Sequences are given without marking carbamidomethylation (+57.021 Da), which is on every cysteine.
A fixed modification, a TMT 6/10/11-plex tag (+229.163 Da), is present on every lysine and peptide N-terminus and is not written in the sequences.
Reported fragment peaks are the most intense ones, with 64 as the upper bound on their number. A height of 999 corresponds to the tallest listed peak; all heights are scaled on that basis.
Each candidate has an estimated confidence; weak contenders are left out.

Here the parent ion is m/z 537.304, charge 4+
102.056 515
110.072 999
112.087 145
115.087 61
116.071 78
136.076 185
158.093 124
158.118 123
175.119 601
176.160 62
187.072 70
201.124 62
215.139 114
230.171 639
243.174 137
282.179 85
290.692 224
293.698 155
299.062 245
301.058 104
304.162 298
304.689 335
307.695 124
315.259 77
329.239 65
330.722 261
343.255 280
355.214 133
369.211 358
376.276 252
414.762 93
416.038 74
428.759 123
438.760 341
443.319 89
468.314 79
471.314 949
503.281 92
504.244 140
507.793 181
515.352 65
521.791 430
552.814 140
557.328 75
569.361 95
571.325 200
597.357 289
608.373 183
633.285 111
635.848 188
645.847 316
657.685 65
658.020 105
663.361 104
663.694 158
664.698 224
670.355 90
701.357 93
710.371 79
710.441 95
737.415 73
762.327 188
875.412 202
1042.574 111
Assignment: VRELEGEVESEQKR
Estimated confidence: very strong
Other candidates: n/a
PTMs: only the fixed ones
Calculated mass: 2145.1795 Da
Matched intensity: 42%
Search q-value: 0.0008
Protein: Myosin-2 (Myh2, G3UW82)
Position in protein: 1826-1839
Species: Mus musculus
Residues whose order the peaks leave open: G6-E7, S10-E11, Q12-K13
What each peak is:
102.056	Imm-E
112.087	Imm-R-NH3
158.093	y1-NH3
175.119	y1
230.171	cleaved tag
243.174	b2^2+
307.695	b3^2+
329.239	b1
330.722	y3^2+
428.759	b5^2+
438.760	y5^2+
468.314	b2-NH3
503.281	y6^2+
515.352	y2-NH3
521.791	b7^2+
552.814	y7^2+
571.325	b8^2+
597.357	b3-NH3
635.848	b9^2+
645.847	y9^2+
670.355	b10-H2O^2+
701.357	y10-H2O^2+
710.371	y10^2+
710.441	b4-NH3
1042.574	b7

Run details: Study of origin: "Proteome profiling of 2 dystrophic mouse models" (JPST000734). Organism(s): Mus musculus. Conditions of this sample: strain: C57BL/6 background; material: tibialis anterior muscle; health: mixed: healthy and Duchenne muscular dystrophy models; time: 16 weeks of age; multiplexed genotypes: wild type, mdx, mdx52 (3 mice each); fraction: IEF fraction 61. Cleavage enzyme: trypsin. Precursors were fragmented using HCD; instrument: Q Exactive.